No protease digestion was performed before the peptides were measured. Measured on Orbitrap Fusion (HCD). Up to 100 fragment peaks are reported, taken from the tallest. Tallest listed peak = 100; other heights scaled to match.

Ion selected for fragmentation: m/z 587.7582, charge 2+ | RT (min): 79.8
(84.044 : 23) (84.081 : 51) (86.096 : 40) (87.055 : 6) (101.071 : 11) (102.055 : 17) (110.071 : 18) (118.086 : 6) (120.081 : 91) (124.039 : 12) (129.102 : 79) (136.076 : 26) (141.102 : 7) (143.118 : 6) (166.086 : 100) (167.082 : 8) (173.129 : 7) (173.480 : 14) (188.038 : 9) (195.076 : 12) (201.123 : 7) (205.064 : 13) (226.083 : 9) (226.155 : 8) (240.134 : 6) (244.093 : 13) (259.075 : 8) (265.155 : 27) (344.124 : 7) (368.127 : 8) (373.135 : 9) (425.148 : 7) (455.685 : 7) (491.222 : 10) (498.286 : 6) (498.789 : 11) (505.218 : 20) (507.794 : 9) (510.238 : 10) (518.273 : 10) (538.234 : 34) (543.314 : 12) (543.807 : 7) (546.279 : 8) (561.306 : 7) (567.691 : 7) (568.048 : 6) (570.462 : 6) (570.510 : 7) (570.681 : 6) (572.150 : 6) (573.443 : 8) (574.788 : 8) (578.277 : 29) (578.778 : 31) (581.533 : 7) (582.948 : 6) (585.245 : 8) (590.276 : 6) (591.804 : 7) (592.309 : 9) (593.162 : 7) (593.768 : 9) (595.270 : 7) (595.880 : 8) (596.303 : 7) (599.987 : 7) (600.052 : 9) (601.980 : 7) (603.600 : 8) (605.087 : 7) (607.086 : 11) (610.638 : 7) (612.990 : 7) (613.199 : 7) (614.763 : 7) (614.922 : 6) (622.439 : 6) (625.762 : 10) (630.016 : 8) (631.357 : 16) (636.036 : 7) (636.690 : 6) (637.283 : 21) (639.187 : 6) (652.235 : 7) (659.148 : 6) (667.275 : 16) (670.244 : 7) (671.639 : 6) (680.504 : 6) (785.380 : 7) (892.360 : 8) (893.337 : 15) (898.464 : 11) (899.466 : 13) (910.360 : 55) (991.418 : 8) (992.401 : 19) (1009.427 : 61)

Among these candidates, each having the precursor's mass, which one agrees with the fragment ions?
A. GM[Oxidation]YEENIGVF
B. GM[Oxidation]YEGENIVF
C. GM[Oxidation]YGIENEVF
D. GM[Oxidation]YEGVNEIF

C; GM[Oxidation]YGIENEVF.

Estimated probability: 99%
Ion assignments:
Imm-E-H2O 84.044
Imm-L/I 86.096
Imm-N 87.055
Imm-E 102.055
Imm-F 120.081
Imm-Y 136.076
y1 166.086
b2 205.064
y2 265.155
b3 368.127
internal-ENE 373.135
b4 425.148
a5 510.238
b5 538.234
y5 637.283
b6 667.275
b8-NH3 893.337
b8 910.360
b9-H2O 991.418
b9-NH3 992.401
b9 1009.427